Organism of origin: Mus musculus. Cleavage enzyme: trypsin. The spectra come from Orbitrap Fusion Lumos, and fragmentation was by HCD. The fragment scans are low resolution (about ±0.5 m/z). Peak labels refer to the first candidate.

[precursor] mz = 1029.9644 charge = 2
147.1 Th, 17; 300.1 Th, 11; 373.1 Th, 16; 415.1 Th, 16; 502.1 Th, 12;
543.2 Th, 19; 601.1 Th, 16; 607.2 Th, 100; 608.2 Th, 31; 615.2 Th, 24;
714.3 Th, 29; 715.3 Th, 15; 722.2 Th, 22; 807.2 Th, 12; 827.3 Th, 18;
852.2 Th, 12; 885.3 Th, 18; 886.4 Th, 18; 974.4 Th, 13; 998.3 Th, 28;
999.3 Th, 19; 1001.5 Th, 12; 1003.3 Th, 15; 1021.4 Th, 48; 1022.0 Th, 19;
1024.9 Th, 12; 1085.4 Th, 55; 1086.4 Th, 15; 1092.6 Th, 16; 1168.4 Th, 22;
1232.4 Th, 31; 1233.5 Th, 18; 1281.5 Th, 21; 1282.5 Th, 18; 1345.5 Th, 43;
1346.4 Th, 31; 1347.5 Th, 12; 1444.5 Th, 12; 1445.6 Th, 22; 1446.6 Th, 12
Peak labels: 147.1 [y1], 607.2 [y5], 722.2 [y6], 885.3 [y7], 998.3 [y8], 1085.4 [y9], 543.2 [y9^2], 1232.4 [y10], 1345.5 [y11], 1444.5 [y12], 300.1 [b3], 415.1 [b4], 615.2 [b6], 714.3 [b7], 827.3 [b8], 974.4 [b9], 1021.4 [parent-H2O^2], 608.2 [y5 isotope], 715.3 [b7 isotope], 999.3 [y8 isotope], 1086.4 [y9 isotope], 1233.5 [y10 isotope], 1346.4 [y11 isotope]
Peptide matches:
- IGEDAEVLM[Oxidation]SLYDPM[Oxidation]ESK (0.99)
Modifications: oxidation on M9 and oxidation on M15 | Formula: C87H139N19O34S2 | Precursor error: -1.5 ppm | Protein: Dedicator of cytokinesis protein 1 (Dock1, Q8BUR4) | Organism: Mus musculus | Measured neutral mass: 2057.914 Da | Residues the ladder does not order: I1-E3, A5-E6, P14-S17